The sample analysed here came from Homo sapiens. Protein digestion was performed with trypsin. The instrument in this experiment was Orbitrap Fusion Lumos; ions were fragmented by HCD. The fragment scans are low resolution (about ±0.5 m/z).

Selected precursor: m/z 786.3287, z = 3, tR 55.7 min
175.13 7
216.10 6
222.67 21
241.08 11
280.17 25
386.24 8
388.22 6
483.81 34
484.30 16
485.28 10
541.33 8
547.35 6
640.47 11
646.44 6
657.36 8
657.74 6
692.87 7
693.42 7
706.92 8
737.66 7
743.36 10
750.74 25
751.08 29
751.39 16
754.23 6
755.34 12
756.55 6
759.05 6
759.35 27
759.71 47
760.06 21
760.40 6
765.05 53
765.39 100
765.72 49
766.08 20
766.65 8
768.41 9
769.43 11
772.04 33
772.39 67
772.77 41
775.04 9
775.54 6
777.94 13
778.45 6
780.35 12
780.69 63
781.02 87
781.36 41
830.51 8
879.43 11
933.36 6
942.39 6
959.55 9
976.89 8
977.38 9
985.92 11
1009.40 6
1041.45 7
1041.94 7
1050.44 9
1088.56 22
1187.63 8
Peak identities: 780.69: prec-H2O+++, 483.81: y7++, 750.74: y11++, 280.17: y4++, 222.67: y3++, 777.94: b12++, 985.92: y15++, 241.08: b2-H2O, 743.36: y17+++, 1050.44: y16++, 175.13: y1, 692.87: y10++, 388.22: b3
Sequence: (+43.01)-SQESGYYDRM(+15.99)DYEDDRLR
Certainty: 85%
Formula: C96H141N29O39S | Theoretical neutral mass: 2355.9662 Da | Share of listed intensity explained: 20% | Backbone bonds with an ion: 10 of 17 | Protein: Matrin-3 (MATR3, P43243) | Taxon: Homo sapiens | Precursor neutral mass: 2355.964 Da | Residues whose order the peaks leave open: S4-Y7, R9-D11, E13-D14, R16-L17